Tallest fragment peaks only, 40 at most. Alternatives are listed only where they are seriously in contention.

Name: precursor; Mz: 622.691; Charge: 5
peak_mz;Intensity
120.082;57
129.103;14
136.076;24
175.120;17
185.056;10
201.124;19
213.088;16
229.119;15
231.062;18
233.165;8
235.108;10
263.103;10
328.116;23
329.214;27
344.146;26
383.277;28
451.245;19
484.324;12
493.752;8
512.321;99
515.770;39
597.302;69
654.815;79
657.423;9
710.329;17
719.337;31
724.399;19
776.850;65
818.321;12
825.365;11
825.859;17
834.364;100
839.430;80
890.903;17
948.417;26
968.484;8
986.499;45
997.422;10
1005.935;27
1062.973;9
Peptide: RILEPDDFLDDLDDEDYEEDTPKRR
Confidence: near certain
Modifications: none
Molecular formula: C132H201N35O52
Organism: Homo sapiens
Order not fixed by the main ion series: R1-L3, P5-D6, E19-D20, T21-R24
Fragment matches:
- immonium F, 120.082
- immonium Y, 136.076
- y1, 175.120
- int. LD-CO, 201.124
- int. PD, 213.088
- int. LD, 229.119
- int. DD, 231.062
- int. DF-CO, 235.108
- int. DF, 263.103
- int. PDD, 328.116
- y5²⁺, 329.214
- int. LDD, 344.146
- b3, 383.277
- y7²⁺, 451.245
- a4, 484.324
- b8²⁺, 493.752
- b4, 512.321
- y8²⁺, 515.770
- y9²⁺, 597.302
- y10²⁺, 654.815
- y5, 657.423
- y11-H2O²⁺, 710.329
- y11²⁺, 719.337
- b6, 724.399
- y12²⁺, 776.850
- y13-H2O²⁺, 825.365
- y13-NH3²⁺, 825.859
- y13²⁺, 834.364
- b7, 839.430
- y14²⁺, 890.903
- y15²⁺, 948.417
- b8-H2O, 968.484
- b8, 986.499
- y16-NH3²⁺, 997.422
- y16²⁺, 1005.935

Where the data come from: The sample under study is from Homo sapiens. The protease here was trypsin. The method of fragmentation was HCD.